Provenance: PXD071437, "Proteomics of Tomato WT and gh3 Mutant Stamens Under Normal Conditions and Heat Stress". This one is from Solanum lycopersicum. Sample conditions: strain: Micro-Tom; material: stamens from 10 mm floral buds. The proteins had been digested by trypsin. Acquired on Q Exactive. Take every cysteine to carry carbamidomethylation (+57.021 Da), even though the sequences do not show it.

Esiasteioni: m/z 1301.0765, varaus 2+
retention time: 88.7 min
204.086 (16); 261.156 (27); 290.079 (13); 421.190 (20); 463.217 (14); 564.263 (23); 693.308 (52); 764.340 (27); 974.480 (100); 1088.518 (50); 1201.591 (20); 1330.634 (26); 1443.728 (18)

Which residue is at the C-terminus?
K, that is, lysine.

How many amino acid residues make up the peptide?
The peptide has 22 residues.

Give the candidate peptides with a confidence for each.
LFCETDCTMLEINPLAETSDNK
Certainty: 99%

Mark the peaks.
974.480 [y9], 693.308 [y6], 1088.518 [y10], 764.340 [y7], 261.156 [b2], 1330.634 [y12], 564.263 [y5], 421.190 [b3], 1201.591 [y11], 1443.728 [y13], 463.217 [y4], 290.079 [int CE]

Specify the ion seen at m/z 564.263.
Ion y5 is the peak at m/z 564.263: the last 5 residues (TSDNK), charge 1+.

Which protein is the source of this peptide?
Succinate--CoA ligase [ADP-forming] subunit beta, mitochondrial (Q84LB6), residues 218 to 239 (shared; other genes: 1).

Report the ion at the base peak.
The peak at m/z 974.480 is y9: the last 9 residues (PLAETSDNK), charge 1+.

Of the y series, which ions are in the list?
y4, y5, y6, y7, y9, y10, y11, y12 and y13.